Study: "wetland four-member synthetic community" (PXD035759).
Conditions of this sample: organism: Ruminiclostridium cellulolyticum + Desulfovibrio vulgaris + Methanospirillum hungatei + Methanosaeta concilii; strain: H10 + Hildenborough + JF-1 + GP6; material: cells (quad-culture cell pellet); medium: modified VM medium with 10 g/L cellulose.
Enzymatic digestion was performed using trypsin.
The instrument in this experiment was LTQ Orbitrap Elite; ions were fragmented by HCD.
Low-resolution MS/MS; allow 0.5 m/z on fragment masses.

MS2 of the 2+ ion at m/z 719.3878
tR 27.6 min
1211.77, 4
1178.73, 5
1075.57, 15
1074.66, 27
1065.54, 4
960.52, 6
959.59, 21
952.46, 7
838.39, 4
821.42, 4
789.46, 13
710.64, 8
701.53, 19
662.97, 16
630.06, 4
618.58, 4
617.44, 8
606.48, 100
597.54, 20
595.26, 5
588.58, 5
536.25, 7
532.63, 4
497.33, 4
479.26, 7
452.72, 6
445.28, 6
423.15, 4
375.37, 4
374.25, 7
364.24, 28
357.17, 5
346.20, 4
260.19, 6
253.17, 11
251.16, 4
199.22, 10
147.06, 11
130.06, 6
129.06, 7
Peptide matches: {"LLHDGIGDTAANLK": 0.99}
Modified residues: none
Elemental formula: C62H104N18O21
Calculated monoisotopic mass: 1436.7623 Da
Error: -0.9 ppm
Backbone bonds with an ion: 11 of 13
Protein match: Rubrerythrin (Ccel_1869, B8I374)
Taxon: Ruminiclostridium cellulolyticum
Order taken from the database: G7-D8, T9-A10
Fragment annotation: y1 +K 147.06; y2 +L 260.19; y3 +N 374.25; y4 +A 445.28; y6 +TA 617.44; y8 +GD 789.46; y10 +GI 959.59; y11 +D 1074.66; y12++ +H 606.48; y13++ +L 662.97; b3 +LLH 364.24; b4 +D 479.26; b5 +G 536.25; b8 +IGD 821.42; b10++ +TA 497.33; b12 +AN 1178.73; y1-H2O 129.06; y3-NH3 357.17; y12-H2O++ 597.54; b3-H2O 346.20; a2 199.22; y6 iso1 618.58; y10 iso1 960.52; y11 iso1 1075.57